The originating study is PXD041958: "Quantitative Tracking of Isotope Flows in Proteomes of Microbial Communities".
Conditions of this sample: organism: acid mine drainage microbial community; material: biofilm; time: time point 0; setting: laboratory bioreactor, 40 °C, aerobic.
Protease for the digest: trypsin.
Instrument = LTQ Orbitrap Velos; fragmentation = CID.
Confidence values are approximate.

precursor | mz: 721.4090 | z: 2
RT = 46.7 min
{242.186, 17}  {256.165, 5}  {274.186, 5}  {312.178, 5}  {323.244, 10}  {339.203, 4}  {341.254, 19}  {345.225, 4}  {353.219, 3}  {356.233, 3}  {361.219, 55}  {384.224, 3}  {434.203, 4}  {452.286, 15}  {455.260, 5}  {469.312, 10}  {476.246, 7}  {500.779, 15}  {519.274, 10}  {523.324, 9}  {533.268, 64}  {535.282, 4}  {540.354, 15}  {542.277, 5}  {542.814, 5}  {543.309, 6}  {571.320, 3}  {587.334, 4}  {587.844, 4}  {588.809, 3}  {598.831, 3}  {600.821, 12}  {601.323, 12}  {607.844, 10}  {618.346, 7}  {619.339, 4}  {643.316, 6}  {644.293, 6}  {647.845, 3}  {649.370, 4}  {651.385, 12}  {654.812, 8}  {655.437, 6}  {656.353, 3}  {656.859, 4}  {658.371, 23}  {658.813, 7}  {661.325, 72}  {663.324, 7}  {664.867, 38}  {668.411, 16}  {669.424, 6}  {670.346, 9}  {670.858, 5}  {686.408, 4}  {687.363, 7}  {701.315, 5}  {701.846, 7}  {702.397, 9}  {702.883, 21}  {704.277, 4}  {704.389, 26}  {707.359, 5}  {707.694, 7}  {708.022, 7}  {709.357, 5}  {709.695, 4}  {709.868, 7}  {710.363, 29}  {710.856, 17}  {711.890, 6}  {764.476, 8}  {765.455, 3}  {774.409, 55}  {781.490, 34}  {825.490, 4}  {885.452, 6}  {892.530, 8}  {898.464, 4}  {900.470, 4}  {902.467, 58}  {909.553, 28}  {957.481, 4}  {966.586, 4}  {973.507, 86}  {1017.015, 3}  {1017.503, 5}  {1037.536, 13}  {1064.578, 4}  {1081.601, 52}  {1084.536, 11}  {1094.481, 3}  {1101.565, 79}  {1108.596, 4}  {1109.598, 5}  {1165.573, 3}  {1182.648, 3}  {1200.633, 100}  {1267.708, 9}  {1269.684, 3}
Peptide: LKVQAQIQGDSVR 99%
PTMs: none
Elemental formula: C61H108N20O20
Theoretical neutral mass: 1440.8049 Da
Mass error: -1.0 ppm
Backbone bonds with an ion: 12 of 12
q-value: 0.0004
Observed mass: 1440.803 Da
Assigned peaks:
1200.633 y11
973.507 y9
1101.565 y10
661.325 y6
533.268 y5
902.467 y8
774.409 y7
361.219 y3
1081.601 b10
664.867 y12²⁺
781.490 b7
909.553 b8
341.254 b3
242.186 b2
668.411 b6
540.354 b5
452.286 b4-NH3
601.323 y11²⁺ iso1
600.821 y11²⁺
651.385 b6-NH3
1084.536 y10-NH3
323.244 b3-H2O
469.312 b4
1267.708 b12
523.324 b5-NH3
892.530 b8-NH3
476.246 y4
885.452 y8-NH3
644.293 y6-NH3
643.316 y6-H2O
542.277 y10-H2O²⁺
274.186 y2
1064.578 b10-NH3
656.859 y12-NH3²⁺ iso1
656.353 y12-NH3²⁺